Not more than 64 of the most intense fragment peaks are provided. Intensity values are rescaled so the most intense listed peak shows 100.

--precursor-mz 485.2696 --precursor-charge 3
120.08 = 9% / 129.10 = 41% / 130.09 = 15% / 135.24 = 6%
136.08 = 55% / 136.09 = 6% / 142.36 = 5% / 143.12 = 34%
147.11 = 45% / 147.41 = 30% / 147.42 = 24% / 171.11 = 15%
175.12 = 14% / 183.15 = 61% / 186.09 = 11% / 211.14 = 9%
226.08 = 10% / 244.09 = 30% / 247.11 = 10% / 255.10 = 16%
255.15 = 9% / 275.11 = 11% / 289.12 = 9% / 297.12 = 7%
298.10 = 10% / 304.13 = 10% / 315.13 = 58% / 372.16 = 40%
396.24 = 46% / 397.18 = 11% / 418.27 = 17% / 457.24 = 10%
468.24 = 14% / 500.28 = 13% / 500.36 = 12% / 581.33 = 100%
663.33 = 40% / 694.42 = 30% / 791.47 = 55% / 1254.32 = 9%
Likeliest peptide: YKEELPIYTGLK (highly likely)
Modifications: none | Elemental formula: C69H108N14O20 | Theoretical neutral mass: 1452.7864 Da | Precursor error: +0.4 ppm | Share of listed intensity explained: 59% | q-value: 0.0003 | Observed mass: 1452.787 Da
Matched peaks: y1-H2O 129.10 | y1-NH3 130.09 | Imm-Y 136.08 | int GL-CO 143.12 | y1 147.11 | int GL 171.11 | int LP-CO 183.15 | int LP 211.14 | y7^2 396.24 | y4 418.27 | y5 581.33 | b5 663.33 | y6 694.42 | y7 791.47

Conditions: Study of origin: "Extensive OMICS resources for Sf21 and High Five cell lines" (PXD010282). Species listed for the study: Spodoptera frugiperda and Trichoplusia ni. Conditions of this sample: strain: High Five; material: cells; extract: tryptic peptides, high pH reversed-phase prefractionated; method: MaxQuant Andromeda peak list, HCD FTMS. Proteins were proteolysed with trypsin. Fragments with a clear isotope pattern were recalculated as singly charged ions.